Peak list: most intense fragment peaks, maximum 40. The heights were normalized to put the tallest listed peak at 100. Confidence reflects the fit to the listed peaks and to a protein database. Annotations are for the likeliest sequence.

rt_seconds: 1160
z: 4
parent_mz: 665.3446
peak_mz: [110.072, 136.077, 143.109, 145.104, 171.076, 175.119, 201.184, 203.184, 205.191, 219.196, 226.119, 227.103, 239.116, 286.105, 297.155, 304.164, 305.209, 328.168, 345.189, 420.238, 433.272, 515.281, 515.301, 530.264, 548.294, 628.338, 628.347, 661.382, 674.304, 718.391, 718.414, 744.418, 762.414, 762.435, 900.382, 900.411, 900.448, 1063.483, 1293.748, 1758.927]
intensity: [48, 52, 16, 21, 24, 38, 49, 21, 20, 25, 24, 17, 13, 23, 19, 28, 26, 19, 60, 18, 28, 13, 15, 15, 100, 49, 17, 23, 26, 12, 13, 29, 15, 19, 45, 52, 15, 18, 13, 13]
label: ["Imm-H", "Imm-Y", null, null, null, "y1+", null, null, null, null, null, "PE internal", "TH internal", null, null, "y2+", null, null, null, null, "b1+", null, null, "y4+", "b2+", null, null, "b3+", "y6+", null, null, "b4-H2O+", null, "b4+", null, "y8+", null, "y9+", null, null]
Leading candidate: [iTRAQ8plex]-QDITHTYK[iTRAQ8plex]YPEGSPEER, almost certain, 99%
Modified residues: an iTRAQ 8-plex tag on the N-terminus and an iTRAQ 8-plex tag on K8
Theoretical neutral mass: 2657.3547 Da
Share of listed intensity explained: 46%
Backbone bonds with an ion: 10 of 16
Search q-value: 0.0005
Protein: Protein-glutamine gamma-glutamyltransferase 2 (TGM2, A0ABI7XYT1)
Residues: 526-542
Taxon: Felis catus
Neutral mass: 2657.349 Da
Order not shown by the fragments: H5-K8, P10-E11, G12-S13, P14-E15

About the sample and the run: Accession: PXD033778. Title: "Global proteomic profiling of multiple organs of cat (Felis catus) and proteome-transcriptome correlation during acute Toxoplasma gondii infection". Organism of origin: Felis catus. Protease for the digest: trypsin. Source instrument: TripleTOF 5600.